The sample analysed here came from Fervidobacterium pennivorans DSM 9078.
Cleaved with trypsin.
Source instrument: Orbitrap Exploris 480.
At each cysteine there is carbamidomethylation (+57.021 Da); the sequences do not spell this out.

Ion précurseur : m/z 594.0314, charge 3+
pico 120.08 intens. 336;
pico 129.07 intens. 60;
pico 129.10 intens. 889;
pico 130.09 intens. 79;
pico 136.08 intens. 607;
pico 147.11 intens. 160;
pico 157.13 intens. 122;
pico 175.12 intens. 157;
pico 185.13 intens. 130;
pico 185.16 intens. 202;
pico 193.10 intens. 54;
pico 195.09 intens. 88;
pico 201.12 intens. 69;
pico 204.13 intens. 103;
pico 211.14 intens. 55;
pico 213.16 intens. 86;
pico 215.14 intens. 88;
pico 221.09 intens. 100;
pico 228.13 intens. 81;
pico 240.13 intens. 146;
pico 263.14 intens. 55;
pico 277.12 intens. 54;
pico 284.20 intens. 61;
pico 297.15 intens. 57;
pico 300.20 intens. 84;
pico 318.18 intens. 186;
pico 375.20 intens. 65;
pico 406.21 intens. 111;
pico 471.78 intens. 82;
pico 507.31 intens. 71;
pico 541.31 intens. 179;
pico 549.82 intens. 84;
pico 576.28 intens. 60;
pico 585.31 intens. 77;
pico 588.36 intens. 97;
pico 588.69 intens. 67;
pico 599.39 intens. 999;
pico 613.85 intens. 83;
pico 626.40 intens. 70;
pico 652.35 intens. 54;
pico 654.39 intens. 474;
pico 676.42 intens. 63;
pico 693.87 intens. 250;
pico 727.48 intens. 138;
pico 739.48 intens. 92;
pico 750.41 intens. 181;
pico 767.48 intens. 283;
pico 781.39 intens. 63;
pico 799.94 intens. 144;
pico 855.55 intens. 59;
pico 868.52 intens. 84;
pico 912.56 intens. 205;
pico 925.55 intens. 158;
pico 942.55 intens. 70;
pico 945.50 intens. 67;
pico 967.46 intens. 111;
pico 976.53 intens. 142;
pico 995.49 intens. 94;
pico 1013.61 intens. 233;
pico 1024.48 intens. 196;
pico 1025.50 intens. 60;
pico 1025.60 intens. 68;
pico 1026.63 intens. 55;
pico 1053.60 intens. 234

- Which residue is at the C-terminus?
  Arginine (R)

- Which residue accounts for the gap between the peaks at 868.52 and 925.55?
  The residue matching the gap of 57.03 is glycine (G), residue mass 57.02.

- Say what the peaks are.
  [(175.12, "y1"), (599.39, "y5"), (300.20, "y5++"), (727.48, "y6"), (912.56, "y8"), (1013.61, "y9"), (507.31, "y9++"), (541.31, "b5"), (654.39, "b6"), (767.48, "b7"), (868.52, "b8"), (925.55, "b9"), (1053.60, "b10"), (626.40, "a6"), (739.48, "a7"), (588.36, "parent-NH3+++")]

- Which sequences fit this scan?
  {"ARELALITGQKPLITR": "very high, 99%"}